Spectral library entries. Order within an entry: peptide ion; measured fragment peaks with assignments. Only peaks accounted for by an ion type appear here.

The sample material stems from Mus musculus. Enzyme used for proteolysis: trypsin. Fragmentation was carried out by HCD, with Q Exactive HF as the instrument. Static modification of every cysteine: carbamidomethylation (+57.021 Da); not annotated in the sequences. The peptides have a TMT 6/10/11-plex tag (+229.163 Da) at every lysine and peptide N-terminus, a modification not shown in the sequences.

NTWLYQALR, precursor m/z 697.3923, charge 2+
136.076 Th, 54 immonium Y
158.092 Th, 18 y_1-NH3
159.092 Th, 17 immonium W
175.119 Th, 82 y_1
230.170 Th, 100 intact tag
271.176 Th, 8 y_2-NH3
288.134 Th, 15 int. TW
292.129 Th, 17 int. YQ
316.218 Th, 6 a_1
342.213 Th, 6 y_3-NH3
344.212 Th, 26 b_1
363.166 Th, 6 int. YQA
401.217 Th, 6 int. TWL
417.266 Th, 6 a_2
445.261 Th, 25 b_2
603.345 Th, 7 a_3
631.340 Th, 36 b_3
650.359 Th, 5 y_5
744.424 Th, 63 b_4
763.444 Th, 13 y_6
907.487 Th, 18 b_5
949.525 Th, 7 y_7
1007.552 Th, 5 a_6
1035.544 Th, 17 b_6
1050.569 Th, 7 y_8
Assignment confidence: 0.99

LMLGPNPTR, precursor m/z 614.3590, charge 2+
158.092 Th, 13 y_1-NH3
171.113 Th, 9 int. LG
175.119 Th, 41 y_1
199.108 Th, 10 int. PT
212.103 Th, 12 int. PN
230.170 Th, 100 intact tag
259.140 Th, 13 y_2-NH3
269.124 Th, 13 int. GPN
315.259 Th, 28 a_1
343.254 Th, 46 b_1
356.193 Th, 39 y_3-NH3
373.219 Th, 16 y_3
470.236 Th, 10 y_4-NH3
474.294 Th, 54 b_2
559.384 Th, 8 a_3
584.314 Th, 7 y_5
587.379 Th, 27 b_3
624.310 Th, 14 y_6-NH3
641.336 Th, 17 y_6
644.400 Th, 48 b_4
754.421 Th, 13 y_7
827.502 Th, 8 a_6
855.496 Th, 25 b_6
885.461 Th, 24 y_8
Assignment confidence: 0.99